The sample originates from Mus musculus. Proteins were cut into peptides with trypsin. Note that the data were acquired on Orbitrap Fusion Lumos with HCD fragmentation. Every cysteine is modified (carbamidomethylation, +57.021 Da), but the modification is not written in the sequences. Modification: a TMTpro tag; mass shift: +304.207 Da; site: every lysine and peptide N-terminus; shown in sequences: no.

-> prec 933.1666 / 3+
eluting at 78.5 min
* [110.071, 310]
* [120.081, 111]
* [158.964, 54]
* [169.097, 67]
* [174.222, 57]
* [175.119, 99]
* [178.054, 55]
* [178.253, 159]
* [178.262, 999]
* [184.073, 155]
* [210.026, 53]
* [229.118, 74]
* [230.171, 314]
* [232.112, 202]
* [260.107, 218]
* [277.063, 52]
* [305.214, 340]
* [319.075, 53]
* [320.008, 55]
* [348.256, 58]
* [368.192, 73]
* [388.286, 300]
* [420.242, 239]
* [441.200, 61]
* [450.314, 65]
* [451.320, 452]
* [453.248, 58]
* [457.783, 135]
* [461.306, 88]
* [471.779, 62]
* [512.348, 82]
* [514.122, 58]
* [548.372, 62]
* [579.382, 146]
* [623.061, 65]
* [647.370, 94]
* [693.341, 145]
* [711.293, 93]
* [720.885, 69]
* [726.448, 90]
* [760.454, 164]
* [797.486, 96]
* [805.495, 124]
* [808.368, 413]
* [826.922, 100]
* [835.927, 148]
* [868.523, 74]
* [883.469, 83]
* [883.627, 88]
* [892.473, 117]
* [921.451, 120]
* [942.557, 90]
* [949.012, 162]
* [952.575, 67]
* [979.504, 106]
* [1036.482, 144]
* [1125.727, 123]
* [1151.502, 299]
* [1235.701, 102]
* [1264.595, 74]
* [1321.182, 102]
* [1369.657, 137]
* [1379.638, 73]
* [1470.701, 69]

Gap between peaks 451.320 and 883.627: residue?
The spacing comes out at 432.307. That corresponds to lysine (K) with a TMTpro tag, residue mass 432.302.

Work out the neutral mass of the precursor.
Applying (m/z − 1.00728) × 3 yields 2796.478 Da.

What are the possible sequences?
DASDDLDDLNFFNQKK (confidence 99%)

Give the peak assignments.
451.32 is y1 | 808.37 is b5 | 305.21 is whole tag | 1151.50 is b8 | 420.24 is b1 | 693.34 is b4 | 1036.48 is b7 | 1125.73 is y4 | 921.45 is b6 | 120.08 is imm(F) | 883.63 is y2 | 1264.60 is b9

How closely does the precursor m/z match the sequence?
The theoretical value, m/z 933.1657, yields a relative error of +1.0 ppm.

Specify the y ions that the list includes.
y1, y2 and y4.

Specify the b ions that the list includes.
b1, b4, b5, b6, b7, b8 and b9.

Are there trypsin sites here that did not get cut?
The peptide has 1, after K15.